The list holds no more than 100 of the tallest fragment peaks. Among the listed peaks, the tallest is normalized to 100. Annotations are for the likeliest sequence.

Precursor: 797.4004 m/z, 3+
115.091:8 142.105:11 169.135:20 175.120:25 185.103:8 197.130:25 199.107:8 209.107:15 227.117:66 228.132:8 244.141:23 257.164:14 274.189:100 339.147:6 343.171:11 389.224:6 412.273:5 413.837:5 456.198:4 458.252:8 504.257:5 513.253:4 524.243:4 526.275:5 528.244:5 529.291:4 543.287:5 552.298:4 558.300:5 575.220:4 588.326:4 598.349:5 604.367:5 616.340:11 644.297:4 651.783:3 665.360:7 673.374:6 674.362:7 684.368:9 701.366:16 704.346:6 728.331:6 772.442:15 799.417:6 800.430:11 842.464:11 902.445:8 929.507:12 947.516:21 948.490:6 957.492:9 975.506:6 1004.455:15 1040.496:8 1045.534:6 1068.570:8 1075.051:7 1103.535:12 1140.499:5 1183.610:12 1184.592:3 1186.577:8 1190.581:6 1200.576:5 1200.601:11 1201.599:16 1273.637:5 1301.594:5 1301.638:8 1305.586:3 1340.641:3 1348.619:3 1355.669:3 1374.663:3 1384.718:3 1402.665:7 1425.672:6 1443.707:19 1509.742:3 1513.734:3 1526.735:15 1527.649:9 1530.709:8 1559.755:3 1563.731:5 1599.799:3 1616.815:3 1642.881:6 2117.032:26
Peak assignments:
  169.135 int PV-CO
  175.120 y(1)+
  197.130 int PV
  227.117 b(2)-NH3+
  228.132 int LN
  244.141 b(2)+
  257.164 y(2)-NH3+
  274.189 y(2)+
  543.287 b(9)++
  616.340 y(5)+
  644.297 y(11)-H2O++
  673.374 a(6)+
  701.366 b(6)+
  772.442 a(7)+
  800.430 b(7)+
  902.445 y(15)++
  947.516 y(8)+
  1068.570 b(9)-NH3+
  1190.581 y(10)+
  1200.601 b(10)+
  1305.586 y(11)+
  1425.672 b(12)-H2O+
  1443.707 b(12)+
  1526.735 b(13)-H2O+
  2117.032 b(18)+
Rank 1: SRPVFNVERDQDTVMLNDVR [confident]
PTMs: none | Calculated mass: 2389.1808 Da | Precursor mass error: -0.6 ppm | Intensity explained: 53% | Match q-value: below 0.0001 | Protein's organism: Corynebacterium glutamicum | Residues the ladder does not order: S1-R2, P3-F5, E8-R9, Q11-D12, T13-M15, L16-D18

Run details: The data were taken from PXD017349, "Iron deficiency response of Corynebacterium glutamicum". Source species: Corynebacterium glutamicum ATCC 13032. Conditions of this sample: strain: ATCC 13032; genotype: wild type; material: cells; medium: glucose minimal medium; time: late exponential phase; treatment: regular iron; dose: 36 µM iron. Proteolysis: trypsin. Mass spectrometer used: TripleTOF 6600.